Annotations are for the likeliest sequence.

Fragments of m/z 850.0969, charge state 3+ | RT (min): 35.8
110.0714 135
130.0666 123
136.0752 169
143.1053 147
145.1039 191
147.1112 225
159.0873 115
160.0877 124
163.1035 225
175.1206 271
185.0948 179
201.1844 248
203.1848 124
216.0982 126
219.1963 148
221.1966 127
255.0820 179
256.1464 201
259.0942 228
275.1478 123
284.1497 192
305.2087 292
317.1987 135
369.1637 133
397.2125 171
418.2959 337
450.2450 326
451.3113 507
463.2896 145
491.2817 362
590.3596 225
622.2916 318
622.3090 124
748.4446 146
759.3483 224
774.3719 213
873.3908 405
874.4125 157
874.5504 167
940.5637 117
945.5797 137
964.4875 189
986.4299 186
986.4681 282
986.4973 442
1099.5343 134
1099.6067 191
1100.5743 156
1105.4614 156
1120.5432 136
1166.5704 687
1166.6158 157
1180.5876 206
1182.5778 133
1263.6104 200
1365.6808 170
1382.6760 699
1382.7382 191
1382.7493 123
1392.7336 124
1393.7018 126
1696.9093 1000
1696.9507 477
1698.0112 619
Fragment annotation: 175.1206 = y_1, 450.2450 = y_3, 622.2916 = y_5, 759.3483 = y_6, 873.3908 = y_7, 986.4681 = y_8, 1382.6760 = y_11, 590.3596 = b_2, 964.4875 = b_6, 1166.5704 = b_8, 1263.6104 = b_9, 1365.6808 = y_11-NH3, 463.2896 = a_1, 110.0714 = imm H, 305.2087 = tag ion
First choice: [+304.2054]-WVASTDSDPWILNHGDFQR
Chance of being right: 99%
Modified residues: an iTRAQ 8-plex tag on the N-terminus | Backbone bonds with an ion: 10 of 18 | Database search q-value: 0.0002 | Species: Arachis hypogaea | Measured neutral mass: 2547.269 Da | Order taken from the database: W1-V2, A3-D6, S7-D8, W10-I11, G15-D16, F17-Q18

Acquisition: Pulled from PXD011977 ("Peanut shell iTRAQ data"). The biological source of the sample is Arachis hypogaea. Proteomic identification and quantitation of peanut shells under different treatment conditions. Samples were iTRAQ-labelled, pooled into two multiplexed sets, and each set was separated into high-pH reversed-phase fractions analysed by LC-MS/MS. Sample conditions: run type: fraction series; material: shell; extract: high-pH reversed-phase peptide fraction; itraq channels: mixed treatment conditions. Proteins were subjected to digestion with trypsin. The experiment used TripleTOF 5600 as its mass spectrometer.